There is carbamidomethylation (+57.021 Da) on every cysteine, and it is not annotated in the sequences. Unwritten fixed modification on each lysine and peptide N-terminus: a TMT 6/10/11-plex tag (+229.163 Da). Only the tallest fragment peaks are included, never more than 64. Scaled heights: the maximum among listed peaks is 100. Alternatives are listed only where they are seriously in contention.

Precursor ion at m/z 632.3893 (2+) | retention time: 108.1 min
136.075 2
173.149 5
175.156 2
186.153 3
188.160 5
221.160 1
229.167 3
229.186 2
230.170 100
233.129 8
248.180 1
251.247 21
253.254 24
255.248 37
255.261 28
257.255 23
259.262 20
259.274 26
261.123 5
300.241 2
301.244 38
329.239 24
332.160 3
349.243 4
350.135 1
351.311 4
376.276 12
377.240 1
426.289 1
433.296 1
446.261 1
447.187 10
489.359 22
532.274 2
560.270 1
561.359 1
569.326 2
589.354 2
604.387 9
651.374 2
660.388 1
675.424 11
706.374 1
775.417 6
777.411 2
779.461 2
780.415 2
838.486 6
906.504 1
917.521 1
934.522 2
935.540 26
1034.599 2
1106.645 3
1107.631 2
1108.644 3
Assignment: VPYADLK
Probability: 99%
Not ruled out: none
Mods: only the fixed ones; Monoisotopic mass: 1262.7640 Da; Precursor mass error: +0.0 ppm; Bonds covered: 6 of 6; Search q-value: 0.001; Species: Mytilus galloprovincialis
Fragment assignments:
136.075 2 imm Y
173.149 5 ?
175.156 2 ?
186.153 3 ?
188.160 5 ?
221.160 1 ?
229.167 3 ?
229.186 2 ?
230.170 100 cleaved tag
233.129 8 ?
248.180 1 ?
251.247 21 ?
253.254 24 ?
255.248 37 ?
255.261 28 ?
257.255 23 ?
259.262 20 ?
259.274 26 ?
261.123 5 ?
300.241 2 ?
301.244 38 a1
329.239 24 b1
332.160 3 internal PYA
349.243 4 ?
350.135 1 internal YAD
351.311 4 ?
376.276 12 y1
377.240 1 ?
426.289 1 b2
433.296 1 ?
446.261 1 ?
447.187 10 internal PYAD
489.359 22 y2
532.274 2 ?
560.270 1 internal PYADL
561.359 1 a3
569.326 2 ?
589.354 2 b3
604.387 9 y3
651.374 2 ?
660.388 1 b4
675.424 11 y4
706.374 1 ?
775.417 6 b5
777.411 2 ?
779.461 2 ?
780.415 2 ?
838.486 6 y5
906.504 1 ?
917.521 1 y6-H2O
934.522 2 ?
935.540 26 y6
1034.599 2 ?
1106.645 3 ?
1107.631 2 ?
1108.644 3 ?

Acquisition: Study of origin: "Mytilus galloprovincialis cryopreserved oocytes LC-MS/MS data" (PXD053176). The sample was prepared from Mytilus galloprovincialis. Sample conditions: material: oocytes; multiplexed conditions: seawater control, DMSO 1.5 M, ethylene glycol 1.5 M, each cryoprotectant with flash freezing or monitored slow freezing; fraction: 7. The proteins were cleaved with trypsin. Instrument = LTQ Orbitrap Elite.